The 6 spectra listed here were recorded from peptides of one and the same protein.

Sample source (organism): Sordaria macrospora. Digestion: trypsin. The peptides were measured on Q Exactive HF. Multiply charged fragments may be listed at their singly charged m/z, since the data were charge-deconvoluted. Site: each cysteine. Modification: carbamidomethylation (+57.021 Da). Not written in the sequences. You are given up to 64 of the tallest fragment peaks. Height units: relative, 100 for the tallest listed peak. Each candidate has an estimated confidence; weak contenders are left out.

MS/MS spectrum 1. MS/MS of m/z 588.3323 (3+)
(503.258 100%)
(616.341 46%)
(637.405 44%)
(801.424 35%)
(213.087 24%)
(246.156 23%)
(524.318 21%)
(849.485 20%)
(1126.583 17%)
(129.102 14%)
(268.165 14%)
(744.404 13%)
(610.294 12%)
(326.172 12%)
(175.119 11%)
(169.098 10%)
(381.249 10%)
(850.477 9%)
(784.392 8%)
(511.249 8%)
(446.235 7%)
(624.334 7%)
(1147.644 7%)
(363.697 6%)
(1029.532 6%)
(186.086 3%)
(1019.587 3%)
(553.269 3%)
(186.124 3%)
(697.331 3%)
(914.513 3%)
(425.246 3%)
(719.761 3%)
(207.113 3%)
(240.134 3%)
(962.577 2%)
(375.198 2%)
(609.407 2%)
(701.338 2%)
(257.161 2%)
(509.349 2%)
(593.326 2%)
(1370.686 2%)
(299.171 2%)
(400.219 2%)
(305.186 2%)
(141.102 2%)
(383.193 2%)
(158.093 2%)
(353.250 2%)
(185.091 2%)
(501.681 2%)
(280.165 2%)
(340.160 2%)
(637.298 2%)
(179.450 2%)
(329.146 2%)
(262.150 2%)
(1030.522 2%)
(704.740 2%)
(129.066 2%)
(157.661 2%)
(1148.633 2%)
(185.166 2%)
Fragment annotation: b2 129.066; y1-NH3 158.093; b4-NH3++ 169.098; y1 175.119; PD-CO internal 185.091; GQ internal 186.086; GK internal 186.124; PD internal 213.087; b3-NH3 240.134; y2 246.156; b3 257.161; PAV internal 268.165; LGQ internal 299.171; LPD internal 326.172; GAEA internal 329.146; y7-H2O++ 363.697; y3 375.198; PAVL internal 381.249; PDLG internal 383.193; b5 425.246; y4 446.235; y5 503.258; PDLGQ internal 511.249; b6 524.318; PAVLPD internal 593.326; a7 609.407; y6 616.341; PDLGQI internal 624.334; b7 637.405; y7 744.404; y8-NH3 784.392; y8 801.424; b9 849.485; y9 914.513; b10 962.577; b11 1019.587; y10 1029.532; y11 1126.583; b12 1147.644
Shortlist:
1. AGKPAVLPDLGQIGAEAR	firm

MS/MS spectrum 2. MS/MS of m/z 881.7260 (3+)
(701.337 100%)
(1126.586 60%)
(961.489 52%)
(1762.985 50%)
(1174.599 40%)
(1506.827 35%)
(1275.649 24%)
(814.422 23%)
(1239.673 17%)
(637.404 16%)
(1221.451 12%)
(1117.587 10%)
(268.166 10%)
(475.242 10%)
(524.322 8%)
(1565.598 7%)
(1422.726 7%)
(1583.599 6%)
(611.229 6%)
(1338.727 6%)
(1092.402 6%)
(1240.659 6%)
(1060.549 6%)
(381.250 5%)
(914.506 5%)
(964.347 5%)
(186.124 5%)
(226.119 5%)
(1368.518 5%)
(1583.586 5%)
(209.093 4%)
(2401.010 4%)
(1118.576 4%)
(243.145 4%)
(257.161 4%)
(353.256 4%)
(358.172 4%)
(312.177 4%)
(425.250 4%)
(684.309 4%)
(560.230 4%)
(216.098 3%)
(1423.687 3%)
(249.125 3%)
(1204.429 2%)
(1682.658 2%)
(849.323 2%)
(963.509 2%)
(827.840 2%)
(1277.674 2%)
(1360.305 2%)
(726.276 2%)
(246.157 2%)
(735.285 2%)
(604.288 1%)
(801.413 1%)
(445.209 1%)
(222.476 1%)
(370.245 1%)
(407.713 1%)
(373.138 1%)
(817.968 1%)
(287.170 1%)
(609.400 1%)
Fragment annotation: TGG internal 216.098; b2-NH3 226.119; b2 243.145; FT internal 249.125; y2 312.177; b3 358.172; DQE internal 373.138; y6++ 407.713; b4 445.209; y3 475.242; b5 560.230; y4 604.288; b11++ 611.229; y5-NH3 684.309; y5 701.337; b13-H2O++ 726.276; b13++ 735.285; y6 814.422; b8 849.323; y7 961.489; b9 964.347; y8 1060.549; b10 1092.402; y9 1117.587; y10 1174.599; b11-NH3 1204.429; b11 1221.451; y11 1275.649; b12 1368.518; y12 1422.726; b15-H2O 1565.598; b15 1583.599; b16 1682.658; y21 2401.010
Shortlist:
1. NKDSDSSDDQEFTGGVFLPEYHR	firm

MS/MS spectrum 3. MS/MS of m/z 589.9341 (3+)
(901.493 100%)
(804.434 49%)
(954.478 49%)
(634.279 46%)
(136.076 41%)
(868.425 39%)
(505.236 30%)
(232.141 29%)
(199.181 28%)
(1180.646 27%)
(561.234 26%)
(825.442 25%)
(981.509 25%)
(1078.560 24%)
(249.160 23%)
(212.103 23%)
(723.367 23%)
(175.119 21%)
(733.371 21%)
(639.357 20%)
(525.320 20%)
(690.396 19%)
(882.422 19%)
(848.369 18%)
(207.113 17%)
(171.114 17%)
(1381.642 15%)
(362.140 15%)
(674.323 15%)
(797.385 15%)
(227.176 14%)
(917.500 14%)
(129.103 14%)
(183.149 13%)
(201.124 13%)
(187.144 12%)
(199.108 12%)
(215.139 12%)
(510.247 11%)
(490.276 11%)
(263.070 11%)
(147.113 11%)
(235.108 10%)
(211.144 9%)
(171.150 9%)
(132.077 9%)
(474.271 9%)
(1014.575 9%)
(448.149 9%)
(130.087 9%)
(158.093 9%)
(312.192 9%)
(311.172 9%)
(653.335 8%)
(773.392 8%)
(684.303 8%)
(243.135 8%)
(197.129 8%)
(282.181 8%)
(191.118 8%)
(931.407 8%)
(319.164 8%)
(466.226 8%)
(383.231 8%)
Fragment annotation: y1-NH3 158.093; y1 175.119; y2 232.141; b4 448.149; y5 505.236; b5 561.234; y6 634.279; b6 674.323; b7 773.392; y8 848.369; y9-CH4SO 931.407
Shortlist:
1. M[Oxidation]ADNILVM[Oxidation]DVEGTDGR	firm

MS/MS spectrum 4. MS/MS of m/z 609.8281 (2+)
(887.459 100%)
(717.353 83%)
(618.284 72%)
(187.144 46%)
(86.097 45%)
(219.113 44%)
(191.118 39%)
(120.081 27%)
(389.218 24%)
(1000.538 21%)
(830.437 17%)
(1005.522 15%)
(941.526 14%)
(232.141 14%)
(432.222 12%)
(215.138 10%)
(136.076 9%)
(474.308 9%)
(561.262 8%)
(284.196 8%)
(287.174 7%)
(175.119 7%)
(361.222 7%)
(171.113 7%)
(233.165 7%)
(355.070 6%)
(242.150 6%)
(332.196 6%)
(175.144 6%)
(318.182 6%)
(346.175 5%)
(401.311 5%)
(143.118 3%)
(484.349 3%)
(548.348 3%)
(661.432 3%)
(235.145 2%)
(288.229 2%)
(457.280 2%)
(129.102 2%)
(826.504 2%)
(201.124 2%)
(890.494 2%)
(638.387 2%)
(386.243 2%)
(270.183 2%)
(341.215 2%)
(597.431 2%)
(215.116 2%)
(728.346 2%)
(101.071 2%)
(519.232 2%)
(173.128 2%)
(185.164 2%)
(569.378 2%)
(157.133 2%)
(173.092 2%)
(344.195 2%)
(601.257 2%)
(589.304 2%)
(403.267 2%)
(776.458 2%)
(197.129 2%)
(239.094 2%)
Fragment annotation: immonium L/I 86.097; immonium F 120.081; IG-CO internal 143.118; IG internal 171.113; y1 175.119; a2 191.118; y2-NH3 215.116; b2 219.113; y2 232.141; GIV internal 270.183; IGI internal 284.196; FIG internal 318.182; b3 332.196; a4 361.222; b4 389.218; y4 432.222; y5 561.262; y6-NH3 601.257; y6 618.284; y7 717.353; y8 830.437; y9 887.459; y10 1000.538
Shortlist:
1. AFIGIVGEAEGR	firm

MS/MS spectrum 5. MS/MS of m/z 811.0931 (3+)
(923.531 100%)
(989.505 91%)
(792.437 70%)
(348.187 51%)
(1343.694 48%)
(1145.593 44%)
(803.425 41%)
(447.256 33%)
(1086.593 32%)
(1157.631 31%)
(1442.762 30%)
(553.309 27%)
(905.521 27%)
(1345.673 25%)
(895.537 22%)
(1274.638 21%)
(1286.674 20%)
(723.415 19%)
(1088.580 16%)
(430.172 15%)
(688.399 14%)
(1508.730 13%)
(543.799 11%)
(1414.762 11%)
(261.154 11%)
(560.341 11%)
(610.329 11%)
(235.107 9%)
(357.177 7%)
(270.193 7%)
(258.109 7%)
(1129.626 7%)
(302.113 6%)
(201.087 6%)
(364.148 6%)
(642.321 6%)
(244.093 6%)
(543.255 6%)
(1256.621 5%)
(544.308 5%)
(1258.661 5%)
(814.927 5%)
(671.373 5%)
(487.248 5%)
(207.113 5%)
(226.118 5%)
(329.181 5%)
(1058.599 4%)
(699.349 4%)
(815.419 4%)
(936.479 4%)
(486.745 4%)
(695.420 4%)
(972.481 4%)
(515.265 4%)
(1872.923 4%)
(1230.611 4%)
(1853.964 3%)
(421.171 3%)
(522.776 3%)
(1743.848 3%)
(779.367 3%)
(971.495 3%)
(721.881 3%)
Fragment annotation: AE internal 201.087; YA-CO internal 207.113; YA internal 235.107; DQ internal 244.093; AEG internal 258.109; y2 261.154; b2 270.193; WD internal 302.113; y3 348.187; DQI internal 357.177; YAE internal 364.148; YAEG internal 421.171; WDQ internal 430.172; y4 447.256; y8-NH3++ 486.745; y8-NH3++ isotope 487.248; WDQI internal 543.255; b10++ 543.799; b5 553.309; y5 560.341; b6 610.329; y6-NH3 671.373; y6 688.399; a7 695.420; b14++ 721.881; b7 723.415; b8-H2O 792.437; y7 803.425; b15++ 814.927; a9 895.537; b9-H2O 905.521; b9 923.531; y8-H2O 971.495; y8-NH3 972.481; y8 989.505; a10 1058.599; b10 1086.593; y9 1088.580; y10 1145.593; b11 1157.631; y11-H2O 1256.621; y11 1274.638; b12 1286.674; b13 1343.694; y12 1345.673; a14 1414.762; b14 1442.762; y13 1508.730
Shortlist:
1. RIPADGLSIYAEGVWDQIVSNK	firm

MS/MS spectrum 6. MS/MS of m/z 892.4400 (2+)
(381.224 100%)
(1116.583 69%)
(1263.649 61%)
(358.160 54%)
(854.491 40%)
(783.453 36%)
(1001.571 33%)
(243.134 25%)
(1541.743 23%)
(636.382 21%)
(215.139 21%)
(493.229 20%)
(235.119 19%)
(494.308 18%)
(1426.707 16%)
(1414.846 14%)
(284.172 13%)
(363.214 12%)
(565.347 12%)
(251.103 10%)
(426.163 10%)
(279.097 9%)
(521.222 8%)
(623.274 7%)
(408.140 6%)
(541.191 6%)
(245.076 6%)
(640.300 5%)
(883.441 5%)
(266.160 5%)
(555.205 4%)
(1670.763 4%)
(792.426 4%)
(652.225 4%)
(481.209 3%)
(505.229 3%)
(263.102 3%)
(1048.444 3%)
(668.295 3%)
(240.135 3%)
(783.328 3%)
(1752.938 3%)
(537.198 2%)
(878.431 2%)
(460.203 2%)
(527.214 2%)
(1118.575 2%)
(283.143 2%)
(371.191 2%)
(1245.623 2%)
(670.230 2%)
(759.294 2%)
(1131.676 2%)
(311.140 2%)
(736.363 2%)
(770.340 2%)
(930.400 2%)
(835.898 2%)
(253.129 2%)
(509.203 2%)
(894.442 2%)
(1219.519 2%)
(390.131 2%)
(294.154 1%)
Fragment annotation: a2 215.139; PH internal 235.119; b2 243.134; ED internal 245.076; DY-CO internal 251.103; FD internal 263.102; y2-H2O 266.160; DY internal 279.097; YF-CO internal 283.143; y2 284.172; YF internal 311.140; b3 358.160; y3-H2O 363.214; y3 381.224; EDY-H2O internal 390.131; EDY internal 408.140; DYF internal 426.163; FDFA internal 481.209; a4 493.229; y4 494.308; b4 521.222; DYFD internal 541.191; EDYF internal 555.205; y5 565.347; y6 636.382; a5 640.300; b5 668.295; b6 783.328; y7 783.453; y14++ 835.898; y8 854.491; p-H2O++ 883.441; b7 930.400; y9 1001.571; y10 1116.583; b10 1219.519; y11-H2O 1245.623; y11 1263.649; y12 1426.707; y13 1541.743; y14 1670.763
Shortlist:
1. IEDYFDFAFAALPHK	firm

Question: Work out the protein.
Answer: GB1/RHD3-type G domain-containing protein (SEY1, A0A8S8ZF01).

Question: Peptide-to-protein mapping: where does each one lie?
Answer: MADNILVMDVEGTDGR (107-122), IEDYFDFAFAALPHK (230-244), NKDSDSSDDQEFTGGVFLPEYHR (268-290), RIPADGLSIYAEGVWDQIVSNK (291-312), AGKPAVLPDLGQIGAEAR (356-373), AFIGIVGEAEGR (555-566).

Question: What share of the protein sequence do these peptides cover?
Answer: Residues covered: 106; residues in the protein: 861; coverage: 12%.